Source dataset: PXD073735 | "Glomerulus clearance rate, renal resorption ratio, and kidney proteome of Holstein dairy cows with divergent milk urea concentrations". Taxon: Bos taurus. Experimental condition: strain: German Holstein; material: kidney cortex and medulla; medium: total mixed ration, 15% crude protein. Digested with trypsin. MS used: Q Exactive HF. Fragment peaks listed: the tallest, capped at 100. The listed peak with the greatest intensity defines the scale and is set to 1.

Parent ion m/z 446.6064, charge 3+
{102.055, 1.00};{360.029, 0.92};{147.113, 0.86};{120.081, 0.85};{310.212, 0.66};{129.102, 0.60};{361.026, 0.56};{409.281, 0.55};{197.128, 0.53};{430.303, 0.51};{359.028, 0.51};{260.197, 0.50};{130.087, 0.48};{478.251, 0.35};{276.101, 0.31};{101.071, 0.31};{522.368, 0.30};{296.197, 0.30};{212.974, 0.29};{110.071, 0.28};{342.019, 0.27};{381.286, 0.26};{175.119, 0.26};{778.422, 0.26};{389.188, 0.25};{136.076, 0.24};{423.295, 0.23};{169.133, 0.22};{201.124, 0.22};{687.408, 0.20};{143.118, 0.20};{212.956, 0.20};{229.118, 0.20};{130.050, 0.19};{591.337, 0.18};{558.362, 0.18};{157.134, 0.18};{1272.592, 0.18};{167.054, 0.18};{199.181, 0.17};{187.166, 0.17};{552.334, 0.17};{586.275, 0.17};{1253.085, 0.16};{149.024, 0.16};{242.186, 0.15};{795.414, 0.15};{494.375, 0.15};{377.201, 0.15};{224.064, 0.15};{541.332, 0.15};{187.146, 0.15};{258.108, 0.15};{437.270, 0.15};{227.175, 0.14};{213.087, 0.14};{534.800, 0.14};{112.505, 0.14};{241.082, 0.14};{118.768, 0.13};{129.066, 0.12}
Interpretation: VPVLLEEQGIIK
Probability correct: 0.99
Mods: none
Calculated mass: 1336.7966 Da
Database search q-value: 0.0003
Precursor neutral mass: 1336.797 Da
Order not shown by the fragments: V1-P2
Marked peaks: 101.071 = immonium Q | 102.055 = immonium E | 129.102 = y1-H2O | 130.087 = y1-NH3 | 147.113 = y1 | 169.133 = a2 | 187.146 = y3^2 | 197.128 = b2 | 242.186 = y2-H2O | 260.197 = y2 | 296.197 = b3 | 310.212 = internal-PVL | 381.286 = a4 | 409.281 = b4 | 423.295 = internal-PVLL | 430.303 = y4 | 522.368 = b5 | 541.332 = y5-NH3 | 558.362 = y5 | 687.408 = y6
Likely also present: M[Oxidation]QLLEIITTEK (3+, m/z 445.58): 276.101 = b2 | 377.201 = y3 | 389.188 = b3 | 478.251 = y4 | 591.337 = y5